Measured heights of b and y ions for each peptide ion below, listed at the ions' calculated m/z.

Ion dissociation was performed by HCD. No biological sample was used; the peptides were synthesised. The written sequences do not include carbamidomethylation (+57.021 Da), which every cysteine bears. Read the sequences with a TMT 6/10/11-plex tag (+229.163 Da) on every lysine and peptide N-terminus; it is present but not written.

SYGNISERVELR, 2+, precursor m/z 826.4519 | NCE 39
175.119	82	y1
288.203	100	y2
317.202	59	b1
417.246	11	y3
480.266	20	b2
516.314	25	y4
537.287	18	b3
568.799	13	b8^2
618.333	10	b9^2
651.330	59	b4
672.415	11	y5
682.854	42	b10^2
739.396	15	b11^2
764.414	38	b5
851.446	13	b6
980.489	24	b7
1335.702	7	y11
1364.701	12	b10
1477.785	12	b11

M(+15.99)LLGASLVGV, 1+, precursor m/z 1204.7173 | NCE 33
274.176	4	y3
377.206	76	b1
474.292	11	y5
490.290	79	b2
603.374	100	b3
660.395	55	b4
715.435	6	y8
731.432	77	b5
818.464	94	b6
828.519	3	y9
931.548	84	b7
1030.617	71	b8
1087.638	20	b9

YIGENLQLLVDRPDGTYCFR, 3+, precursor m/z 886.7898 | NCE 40
175.119	61	y1
322.187	13	y2
393.234	58	b1
506.318	29	b2
563.339	19	b3
586.269	25	y9^2
645.281	5	y4
692.382	63	b4
803.350	100	y6
806.425	86	b5
918.377	9	y7
919.509	28	b6
928.509	13	b14^2
1015.430	37	y8
1047.567	26	b7
1077.026	8	y18^2
1133.568	7	y19^2
1160.651	10	b8
1242.625	9	b19^2
1273.735	5	b9
1487.831	6	b11

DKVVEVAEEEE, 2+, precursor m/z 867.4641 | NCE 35
148.060	9	y1
277.103	3	y2
345.197	11	b1
406.146	1	y3
515.321	100	b5^2
564.855	67	b6^2
600.374	62	b7^2
664.895	66	b8^2
702.455	4	b2
729.416	38	b9^2
793.938	13	b10^2
801.523	6	b3
900.592	6	b4
1029.635	13	b5
1128.703	6	b6
1199.740	5	b7
1328.783	3	b8

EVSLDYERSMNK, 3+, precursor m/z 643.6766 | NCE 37
359.213	29	b1
376.276	34	y1
432.750	16	y5^2
458.281	18	b2
490.319	29	y2
497.271	4	y6^2
545.313	15	b3
578.803	100	y7^2
611.319	12	b8^2
621.359	18	y3
636.316	3	y8^2
654.835	3	b9^2
658.397	11	b4
692.858	3	y9^2
708.391	34	y4
720.356	3	b10^2
736.374	15	y10^2
773.424	92	b5
785.908	24	y11^2
936.488	10	b6
1065.530	10	b7
1471.741	3	y10

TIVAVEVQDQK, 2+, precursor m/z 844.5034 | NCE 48
331.218	100	b1
376.276	17	y1
444.302	61	b2
504.334	20	y2
543.370	41	b3
614.407	33	b4
619.361	3	y3
713.476	8	b5
747.420	2	y4
842.518	6	b6
846.488	1	y5

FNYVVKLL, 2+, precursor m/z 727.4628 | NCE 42
377.239	55	b1
491.282	78	b2
602.444	51	y3
605.373	27	b6^2
654.345	100	b3
701.512	38	y4
753.413	87	b4
800.581	17	y5
852.482	52	b5
1077.687	10	y7

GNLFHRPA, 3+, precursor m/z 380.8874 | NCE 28
187.108	8	y2
240.638	28	y4^2
287.192	5	b1
314.172	11	y5^2
343.209	20	y3
399.727	2	b5^2
401.235	87	b2
477.777	4	b6^2
480.268	100	y4
514.319	79	b3
627.336	24	y5
661.387	13	b4

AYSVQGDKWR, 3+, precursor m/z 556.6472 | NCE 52
175.119	84	y1
301.207	100	b1
359.732	13	y3^2
361.198	18	y2
445.756	1	y5^2
464.271	67	b2
551.303	66	b3
650.371	8	b4
718.456	6	y3
778.430	2	b5
835.451	1	b6
890.505	3	y5
950.478	4	b7
1018.563	2	y6

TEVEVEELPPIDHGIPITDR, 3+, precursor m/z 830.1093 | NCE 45
175.119	34	y1
331.218	12	b1
391.194	4	y3
454.751	2	y8^2
460.260	47	b2
504.278	1	y4
559.329	34	b3
601.330	31	y5
688.371	100	b4
714.414	4	y6
771.436	17	y7
787.440	38	b5
908.495	24	y8
916.482	38	b6
1023.522	5	y9
1045.525	19	b7
1136.606	2	y10
1158.609	2	b8
1233.659	4	y11
1330.711	2	y12